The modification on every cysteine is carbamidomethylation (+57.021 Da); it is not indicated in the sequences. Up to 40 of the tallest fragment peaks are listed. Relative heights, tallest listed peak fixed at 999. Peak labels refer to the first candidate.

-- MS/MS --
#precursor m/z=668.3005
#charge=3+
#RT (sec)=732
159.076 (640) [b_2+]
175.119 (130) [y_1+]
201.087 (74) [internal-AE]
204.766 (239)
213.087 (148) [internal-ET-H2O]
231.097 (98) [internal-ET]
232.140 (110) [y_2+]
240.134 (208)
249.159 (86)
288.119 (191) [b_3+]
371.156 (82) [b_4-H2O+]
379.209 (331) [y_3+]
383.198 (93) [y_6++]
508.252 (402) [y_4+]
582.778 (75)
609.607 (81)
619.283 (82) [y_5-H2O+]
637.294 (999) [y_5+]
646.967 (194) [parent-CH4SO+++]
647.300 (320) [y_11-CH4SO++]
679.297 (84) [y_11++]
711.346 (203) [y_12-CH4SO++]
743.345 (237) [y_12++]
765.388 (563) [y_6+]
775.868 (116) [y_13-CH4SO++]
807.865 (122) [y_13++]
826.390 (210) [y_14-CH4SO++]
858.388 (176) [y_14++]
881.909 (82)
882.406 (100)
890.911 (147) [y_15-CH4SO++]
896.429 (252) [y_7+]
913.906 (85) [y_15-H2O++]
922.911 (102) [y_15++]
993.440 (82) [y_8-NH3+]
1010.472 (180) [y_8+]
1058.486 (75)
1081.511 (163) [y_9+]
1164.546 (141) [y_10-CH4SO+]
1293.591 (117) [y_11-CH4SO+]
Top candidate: SAETEKEM(ox)ANMKEEFGR
Probability correct: 0.99
Not ruled out: none
Modifications: oxidation on M8
Elemental formula: C81H131N23O32S2
Monoisotopic mass: 2001.8772 Da
Precursor mass error: +1.2 ppm
Explained intensity: 88%
Bond coverage: 14 of 16
Neutral mass: 2001.880 Da

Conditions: The origin of the sample is Mus musculus. Experimental condition: genotype: wild type; treatment: IgG control pull-down. The sample was digested using trypsin. Instrument = Q Exactive; fragmentation = HCD.